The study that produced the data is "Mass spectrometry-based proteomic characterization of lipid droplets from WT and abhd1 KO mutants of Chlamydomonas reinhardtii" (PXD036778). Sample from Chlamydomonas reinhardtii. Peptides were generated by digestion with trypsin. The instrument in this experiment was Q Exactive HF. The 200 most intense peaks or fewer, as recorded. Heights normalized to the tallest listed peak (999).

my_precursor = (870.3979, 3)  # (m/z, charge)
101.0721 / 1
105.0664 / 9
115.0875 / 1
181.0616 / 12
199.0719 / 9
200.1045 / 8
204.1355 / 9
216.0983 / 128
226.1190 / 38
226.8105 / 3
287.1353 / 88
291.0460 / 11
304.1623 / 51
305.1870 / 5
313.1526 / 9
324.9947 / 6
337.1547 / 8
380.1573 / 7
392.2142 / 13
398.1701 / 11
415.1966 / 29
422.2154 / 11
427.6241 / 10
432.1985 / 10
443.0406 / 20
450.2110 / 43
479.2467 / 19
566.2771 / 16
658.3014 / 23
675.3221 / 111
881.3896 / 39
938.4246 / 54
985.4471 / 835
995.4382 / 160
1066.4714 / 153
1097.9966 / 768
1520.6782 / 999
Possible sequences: {"SQAQPQPQSHPVEEAGGGGGGSSSSTGK": "90%"}
Chemical formula: C104H165N35O44 | Calculated monoisotopic mass: 2608.1750 Da | Bond coverage: 14 of 27 | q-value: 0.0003 | From protein: Uncharacterized protein (CHLRE_12g550450v5, A0A2K3D682) | Residues: 489-516 | Organism: Chlamydomonas reinhardtii | Neutral mass: 2608.172 Da
Fragment assignments:
  101.0721 imm Q
  199.0719 b_2-17
  200.1045 QA internal
  204.1355 y_2
  216.0983 b_2
  226.1190 QP internal
  287.1353 b_3
  305.1870 y_3
  313.1526 PQS internal
  392.2142 y_4
  398.1701 b_4-17
  415.1966 b_4
  432.1985 y_11-18(2+)
  450.2110 PQSH internal
  479.2467 y_5
  566.2771 y_6
  675.3221 PQPQSH internal
  881.3896 y_11
  938.4246 y_12
  985.4471 y_22(2+)
  995.4382 y_13
  1066.4714 y_14
  1097.9966 y_24(2+)
  1520.6782 y_18